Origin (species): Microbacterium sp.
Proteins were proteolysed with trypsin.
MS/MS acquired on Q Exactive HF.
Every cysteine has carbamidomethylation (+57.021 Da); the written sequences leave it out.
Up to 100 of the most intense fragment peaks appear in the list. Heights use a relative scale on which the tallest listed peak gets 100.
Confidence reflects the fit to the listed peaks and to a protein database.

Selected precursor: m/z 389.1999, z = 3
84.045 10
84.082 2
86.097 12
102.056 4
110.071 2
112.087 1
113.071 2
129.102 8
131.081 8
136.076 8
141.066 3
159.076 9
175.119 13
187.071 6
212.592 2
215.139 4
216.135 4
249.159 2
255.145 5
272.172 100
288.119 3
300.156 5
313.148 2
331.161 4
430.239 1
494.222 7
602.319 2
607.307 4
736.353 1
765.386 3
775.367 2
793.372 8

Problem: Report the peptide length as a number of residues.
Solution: The peptide is 10 residues long.

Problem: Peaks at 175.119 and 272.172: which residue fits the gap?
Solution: A residue mass of 97.053, that of proline (P), matches the observed gap of 97.053.

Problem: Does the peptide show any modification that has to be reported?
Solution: No, none to report.

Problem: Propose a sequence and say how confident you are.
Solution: TGEIYSKDPR (prob. 99%)

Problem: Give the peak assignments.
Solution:
175.12,y_1
272.17,y_2
602.32,y_5
765.39,y_6
159.08,b_2
288.12,b_3
255.15,y_2-NH3
141.07,b_2-H2O
131.08,a_2
187.07,GE internal
216.14,SK internal
300.16,GEI internal
313.15,SKD-H2O internal
331.16,SKD internal
494.22,YSKD internal
84.05,immonium E-H2O
84.08,immonium K-NH3
86.10,immonium L/I
102.06,immonium E
112.09,immonium R-NH3
136.08,immonium Y

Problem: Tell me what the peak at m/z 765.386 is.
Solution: The peak at m/z 765.386 is the ion y_6, which here means the last 6 residues (YSKDPR), charge 1+.

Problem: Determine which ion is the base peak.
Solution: m/z 272.172 is identified as y_2, representing the last 2 residues (PR), charge 1+.

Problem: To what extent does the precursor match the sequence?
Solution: Expected m/z 389.1998; deviation +0.3 ppm.